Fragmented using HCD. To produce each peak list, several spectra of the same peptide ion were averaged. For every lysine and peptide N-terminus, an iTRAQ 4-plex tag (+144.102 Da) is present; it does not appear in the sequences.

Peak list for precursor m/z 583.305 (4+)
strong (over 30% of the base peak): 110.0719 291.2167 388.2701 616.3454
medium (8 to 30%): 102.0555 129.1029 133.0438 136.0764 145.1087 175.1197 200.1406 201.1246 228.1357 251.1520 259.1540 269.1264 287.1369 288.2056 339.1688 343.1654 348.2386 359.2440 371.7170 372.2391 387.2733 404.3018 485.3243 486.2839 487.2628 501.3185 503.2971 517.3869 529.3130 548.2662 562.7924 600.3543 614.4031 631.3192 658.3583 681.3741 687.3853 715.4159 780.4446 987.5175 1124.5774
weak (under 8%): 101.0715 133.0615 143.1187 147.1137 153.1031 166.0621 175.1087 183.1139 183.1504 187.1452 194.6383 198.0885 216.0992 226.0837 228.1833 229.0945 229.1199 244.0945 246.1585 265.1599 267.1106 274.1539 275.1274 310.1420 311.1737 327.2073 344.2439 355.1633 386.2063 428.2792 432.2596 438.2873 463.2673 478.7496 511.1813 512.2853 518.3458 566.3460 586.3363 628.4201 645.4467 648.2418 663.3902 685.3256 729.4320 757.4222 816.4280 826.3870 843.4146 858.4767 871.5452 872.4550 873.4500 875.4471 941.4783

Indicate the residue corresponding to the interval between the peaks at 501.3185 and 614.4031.
The difference is 113.0846, which corresponds to leucine or isoleucine (L/I), residue mass 113.0841.

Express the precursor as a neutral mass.
From (m/z − 1.00728) × 4 we get 2329.191 Da.

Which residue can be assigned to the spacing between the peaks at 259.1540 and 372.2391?
Between the peaks lies a gap of 113.0851, matching leucine or isoleucine (L/I), for which the residue mass is 113.0841.

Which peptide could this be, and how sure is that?
NINENNIIHHEEDINVIR (0.99)

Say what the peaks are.
102.0555 imm(E), 110.0719 imm(H), 145.1087 whole tag, 175.1197 y1, 259.1540 b1, 288.2056 y2, 327.2073 int. INV, 343.1654 int. DIN, 344.2439 a2, 372.2391 b2, 387.2733 y3, 486.2839 b3, 501.3185 y4, 511.1813 int. HEED, 562.7924 y9^2+, 614.4031 y5, 631.3192 y10^2+, 729.4320 y6, 826.3870 b6-NH3, 843.4146 b6, 858.4767 y7, 987.5175 y8, 1124.5774 y9

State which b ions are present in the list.
b1, b2, b3 and b6.

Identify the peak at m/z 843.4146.
That peak, m/z 843.4146, is b6: the first 6 residues (NINENN), charge 1+.

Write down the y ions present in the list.
y1, y2, y3, y4, y5, y6, y7, y8, y9 and y10.